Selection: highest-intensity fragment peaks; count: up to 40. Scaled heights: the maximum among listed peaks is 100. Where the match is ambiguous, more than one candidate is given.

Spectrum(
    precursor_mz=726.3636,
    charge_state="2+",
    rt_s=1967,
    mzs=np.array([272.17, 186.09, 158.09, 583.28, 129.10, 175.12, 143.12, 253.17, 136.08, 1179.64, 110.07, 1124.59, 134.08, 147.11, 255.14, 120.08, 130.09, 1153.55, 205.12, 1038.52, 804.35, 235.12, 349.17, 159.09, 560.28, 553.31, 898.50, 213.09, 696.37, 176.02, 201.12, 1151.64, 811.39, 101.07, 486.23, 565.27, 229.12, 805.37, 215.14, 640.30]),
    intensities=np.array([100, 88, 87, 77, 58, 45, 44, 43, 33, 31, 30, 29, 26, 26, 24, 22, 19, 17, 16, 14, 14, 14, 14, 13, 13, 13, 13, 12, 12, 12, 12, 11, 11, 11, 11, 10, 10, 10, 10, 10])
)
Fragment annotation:
mz,ion
147.11,y1 +K
349.17,y3 +SD
486.23,y4 +H
583.28,y5 +P
696.37,y6 +I
811.39,y7 +D
1038.52,y10 +GGL
1153.55,y11 +D
186.09,b2 +(cam)-GA
129.10,y1-18
130.09,y1-17
565.27,y5-18
158.09,a2
110.07,imm H
Putative peptide: (cam)-GALDGGLDIPHSDK - 70%; else something else - 30%

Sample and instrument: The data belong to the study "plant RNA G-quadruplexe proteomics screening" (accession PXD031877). The origin of the sample is Arabidopsis thaliana. Proteomics screen to find RNA G-quadruplex (rG4) binding proteins in Arabidopsis thaliana. Biotinylated rG4 bait or single-stranded RNA (for comparison) was used to pull down proteins from seedling lysate, with two biological repeats per bait. The sample: material: 7-day-old seedling lysate. Proteins were proteolysed with trypsin. Data acquired on Q Exactive HF-X.